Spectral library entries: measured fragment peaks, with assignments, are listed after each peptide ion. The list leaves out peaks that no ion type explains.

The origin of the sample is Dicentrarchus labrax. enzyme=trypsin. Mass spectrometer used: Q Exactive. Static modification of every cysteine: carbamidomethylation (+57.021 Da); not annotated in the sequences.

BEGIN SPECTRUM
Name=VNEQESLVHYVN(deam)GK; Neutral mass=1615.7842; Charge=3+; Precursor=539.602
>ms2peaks
[204.134, 100] (y2)
[319.161, 83] (y3)
[129.102, 73] (y1-18)
[718.350, 54] (y6)
[147.113, 49] (y1)
[214.118, 43] (b2)
[581.292, 41] (y5)
[240.098, 37] (internal EQ-18)
[197.092, 36] (b2-17)
[215.102, 35] (internal VN(deam))
[418.229, 32] (y4)
[187.108, 28] (y2-17)
[130.086, 28] (y1-17)
[817.419, 27] (y7)
[186.124, 24] (a2)
[515.224, 22] (internal HYVN(deam))
[1017.534, 22] (y9)
[244.093, 22] (internal NE)
[136.076, 21] (immonium Y)
[258.108, 18] (internal EQ)
[343.161, 18] (b3)
[226.082, 17] (internal NE-18)
[1146.580, 15] (y10)
[400.196, 15] (internal VHY)
[359.679, 14] (y6^2+)
[301.149, 14] (y3-18)
[301.131, 13] (internal HY)
[216.097, 13] (internal NE-28)
[237.134, 12] (internal VH)
[509.272, 12] (y9^2+)
[629.307, 10] (y11-17^2+)
[409.213, 9] (y7^2+)
END SPECTRUM
Match confidence: confident

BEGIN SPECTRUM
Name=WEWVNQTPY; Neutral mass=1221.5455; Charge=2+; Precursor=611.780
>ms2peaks
[279.134, 100] (y2)
[159.092, 27] (immonium W)
[316.129, 20] (b2)
[502.208, 13] (b3)
[243.108, 8] (internal NQ)
[288.134, 7] (a2)
[380.180, 6] (y3)
[344.156, 6] (internal NQT)
[258.160, 6] (internal WV-28)
[326.146, 4] (internal NQT-18)
[102.055, 4] (immonium E)
[601.276, 4] (b4)
[101.071, 4] (immonium Q)
[286.155, 3] (internal WV)
[136.076, 3] (immonium Y)
[400.197, 2] (internal WVN)
[298.118, 2] (b2-18)
[87.056, 2] (immonium N)
[199.108, 2] (internal TP)
[182.081, 2] (y1)
[171.113, 2] (internal TP-28)
[573.282, 2] (a4)
[212.103, 2] (internal QT-18)
[214.118, 2] (internal VN)
[342.178, 2] (internal VNQ)
[230.113, 2] (internal QT)
[715.318, 2] (b5)
[528.257, 2] (internal WVNQ)
[415.198, 2] (internal EWV)
END SPECTRUM
Match confidence: confident